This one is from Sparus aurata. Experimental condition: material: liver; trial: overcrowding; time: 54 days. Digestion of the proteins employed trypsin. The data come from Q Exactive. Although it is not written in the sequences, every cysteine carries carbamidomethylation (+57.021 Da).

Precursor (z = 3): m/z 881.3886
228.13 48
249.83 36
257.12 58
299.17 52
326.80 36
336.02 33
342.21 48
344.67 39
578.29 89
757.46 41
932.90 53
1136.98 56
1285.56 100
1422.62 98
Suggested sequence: GGIAAYNMGDGNVHSYENVDGSTTGR
Confidence in the match: highly likely
Runners-up: none close
Precursor error: -0.9 ppm
Cleavages seen: 7 of 25
Protein: Lysozyme g (LOC115585860, A0A671VPW1)
Protein positions: 144-169
Species: Sparus aurata
Stretches of unproven order: G1-I3, Y6-M8, G9-V13, S15-D20, G21-R26
Ion assignments: {"b3": 228.13, "b4": 299.17, "y6": 578.29, "y18^2": 932.90, "y21^2": 1136.98, "y12": 1285.56, "y13": 1422.62}